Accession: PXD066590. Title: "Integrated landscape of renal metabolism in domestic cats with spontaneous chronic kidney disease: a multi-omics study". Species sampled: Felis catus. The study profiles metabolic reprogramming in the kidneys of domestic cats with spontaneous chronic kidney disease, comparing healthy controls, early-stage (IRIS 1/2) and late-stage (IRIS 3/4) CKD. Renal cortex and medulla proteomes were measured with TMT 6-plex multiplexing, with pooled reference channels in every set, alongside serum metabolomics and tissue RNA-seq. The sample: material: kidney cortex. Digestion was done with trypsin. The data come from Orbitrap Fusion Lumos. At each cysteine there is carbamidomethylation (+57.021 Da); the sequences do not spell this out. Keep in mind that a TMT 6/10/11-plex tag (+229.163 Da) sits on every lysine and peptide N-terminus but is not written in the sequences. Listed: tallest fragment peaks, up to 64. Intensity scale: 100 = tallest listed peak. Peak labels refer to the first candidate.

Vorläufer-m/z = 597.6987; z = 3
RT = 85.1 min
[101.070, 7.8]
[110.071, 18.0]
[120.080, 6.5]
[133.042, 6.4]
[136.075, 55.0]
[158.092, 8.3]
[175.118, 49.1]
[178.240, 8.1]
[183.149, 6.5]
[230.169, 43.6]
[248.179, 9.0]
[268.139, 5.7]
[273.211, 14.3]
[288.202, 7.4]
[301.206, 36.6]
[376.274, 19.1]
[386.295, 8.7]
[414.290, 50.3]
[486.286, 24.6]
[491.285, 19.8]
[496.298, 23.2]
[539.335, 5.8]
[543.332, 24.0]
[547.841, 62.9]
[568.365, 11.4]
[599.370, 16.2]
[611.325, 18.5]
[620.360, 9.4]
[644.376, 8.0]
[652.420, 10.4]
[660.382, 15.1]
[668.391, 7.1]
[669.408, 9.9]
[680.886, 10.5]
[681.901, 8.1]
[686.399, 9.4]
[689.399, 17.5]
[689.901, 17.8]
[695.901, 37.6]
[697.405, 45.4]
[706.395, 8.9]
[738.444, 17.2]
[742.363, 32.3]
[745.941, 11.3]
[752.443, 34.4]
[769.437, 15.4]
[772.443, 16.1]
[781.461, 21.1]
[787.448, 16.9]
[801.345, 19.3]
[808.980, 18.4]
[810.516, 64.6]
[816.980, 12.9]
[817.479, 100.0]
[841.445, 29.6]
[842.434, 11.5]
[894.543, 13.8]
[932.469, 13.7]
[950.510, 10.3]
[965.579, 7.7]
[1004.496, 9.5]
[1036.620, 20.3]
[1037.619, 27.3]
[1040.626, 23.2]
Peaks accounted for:
175.118	y1
288.202	y2
810.516	y7
547.841	y9++
689.399	y12++
745.941	y13++
301.206	b1
414.290	b2
568.365	b4
697.405	b5
491.285	b7++
660.382	b10++
695.901	b11++
752.443	b12++
808.980	b13++
158.092	y1-NH3
680.886	y12-NH3++
273.211	a1
386.295	a2
669.408	a5
101.070	imm. Q
230.169	cleaved tag
689.901	y12++ isotope
Candidates:
* ALPGEQRPLQALIR, probability 99%
Modifications: only the fixed ones
Chemical formula: C77[13C]4H140N23[15N]O21
Calculated mass: 1790.0729 Da
Precursor error: +0.7 ppm
Explained intensity: 45%
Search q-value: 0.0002
From protein: Insulin-like growth factor-binding protein 1 (IGFBP1, A0ABI7X2I0)
Position in protein: 88-101
Protein's organism: Felis catus
Residues whose order the peaks leave open: P3-G4, Q6-R7, P8-Q10
Looks chimeric with: AQGLSTYVMDAHIR/3 at m/z 597.65, with b3 486.286, y4 496.298, b4 599.370, y5 611.325, b5 686.399, y6 742.363, b6 787.448, b7 950.510, y8 1004.496